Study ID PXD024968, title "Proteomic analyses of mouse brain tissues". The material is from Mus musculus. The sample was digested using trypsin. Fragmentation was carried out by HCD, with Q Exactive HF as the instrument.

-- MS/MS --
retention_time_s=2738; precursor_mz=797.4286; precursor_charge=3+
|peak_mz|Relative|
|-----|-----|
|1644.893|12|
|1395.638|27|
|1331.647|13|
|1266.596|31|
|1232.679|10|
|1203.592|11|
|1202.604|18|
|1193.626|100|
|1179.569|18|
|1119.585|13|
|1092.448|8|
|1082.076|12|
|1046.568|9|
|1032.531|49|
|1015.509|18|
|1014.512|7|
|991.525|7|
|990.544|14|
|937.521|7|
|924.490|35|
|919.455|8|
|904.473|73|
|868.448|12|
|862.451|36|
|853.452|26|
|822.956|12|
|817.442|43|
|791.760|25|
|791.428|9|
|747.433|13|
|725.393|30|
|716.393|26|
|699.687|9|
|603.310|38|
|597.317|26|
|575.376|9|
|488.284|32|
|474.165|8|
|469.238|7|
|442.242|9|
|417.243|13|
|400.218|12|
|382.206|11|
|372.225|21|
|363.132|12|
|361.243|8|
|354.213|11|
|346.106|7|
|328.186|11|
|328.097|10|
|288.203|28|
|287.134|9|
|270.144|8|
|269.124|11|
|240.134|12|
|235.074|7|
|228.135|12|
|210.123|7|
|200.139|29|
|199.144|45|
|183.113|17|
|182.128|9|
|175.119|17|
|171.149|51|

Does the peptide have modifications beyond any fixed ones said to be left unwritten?
Yes, the peptide has deamidation on N15.

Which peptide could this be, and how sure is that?
QVASMTKPTTIIEKN(deam)GDTITIK
P(correct): 0.99
Alternative assignments: none close

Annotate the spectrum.
862.451 → y(8)
200.139 → a(2)
791.760 → prec-NH3^3
1015.509 → b(19)^2
990.544 → y(9)
1119.585 → y(10)
747.433 → y(7)
822.956 → y(15)^2
1082.076 → y(20)^2
228.135 → b(2)
1644.893 → y(15)
1232.679 → y(11)
575.376 → y(5)
1046.568 → y(19)^2
791.428 → prec-H2O^3
361.243 → y(3)
210.123 → b(2)-H2O
937.521 → y(17)^2

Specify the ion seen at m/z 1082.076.
m/z: 1082.076 | Ion: y(20)^2 | Description: the last 20 residues (ASMTKPTTIIEKNGDTITIK), charge 2+

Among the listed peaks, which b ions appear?
b2 and b19.

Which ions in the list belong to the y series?
y3, y5, y7, y8, y9, y10, y11, y15, y17, y19 and y20.

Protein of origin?
Fatty acid-binding protein, heart (Fabp3, P11404), residues 32 to 53.